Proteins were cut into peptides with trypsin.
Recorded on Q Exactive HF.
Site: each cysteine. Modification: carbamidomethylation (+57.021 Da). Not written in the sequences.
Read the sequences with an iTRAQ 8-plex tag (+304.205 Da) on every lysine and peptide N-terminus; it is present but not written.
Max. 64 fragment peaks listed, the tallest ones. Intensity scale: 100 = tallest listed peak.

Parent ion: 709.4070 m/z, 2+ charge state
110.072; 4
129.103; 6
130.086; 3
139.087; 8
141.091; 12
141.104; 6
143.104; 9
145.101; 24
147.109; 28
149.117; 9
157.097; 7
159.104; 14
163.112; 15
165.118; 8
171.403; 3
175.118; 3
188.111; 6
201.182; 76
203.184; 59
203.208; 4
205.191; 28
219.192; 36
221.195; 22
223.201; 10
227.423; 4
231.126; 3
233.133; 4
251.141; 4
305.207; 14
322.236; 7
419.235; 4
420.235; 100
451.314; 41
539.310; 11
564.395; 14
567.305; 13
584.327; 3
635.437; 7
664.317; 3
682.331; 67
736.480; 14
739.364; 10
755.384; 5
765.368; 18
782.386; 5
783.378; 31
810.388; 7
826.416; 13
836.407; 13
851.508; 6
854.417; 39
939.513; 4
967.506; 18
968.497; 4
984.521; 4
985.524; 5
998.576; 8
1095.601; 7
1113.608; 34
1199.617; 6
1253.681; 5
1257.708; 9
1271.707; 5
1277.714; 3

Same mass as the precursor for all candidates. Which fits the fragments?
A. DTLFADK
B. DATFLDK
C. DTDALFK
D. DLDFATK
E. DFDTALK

E, namely DFDTALK. Matches among the b and y ions: 4 for A, 4 for B, 4 for C, 4 for D and 12 for E.

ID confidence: secure, 99%
Annotation: y1 = 451.314, y2 = 564.395, y3 = 635.437, y4 = 736.480, y5 = 851.508, y6 = 998.576, b1 = 420.235, b2 = 567.305, b3 = 682.331, b4 = 783.378, b5 = 854.417, b6 = 967.506, b3-18 = 664.317, b4-18 = 765.368, b5-18 = 836.407, a2 = 539.310, a4 = 755.384, a5 = 826.416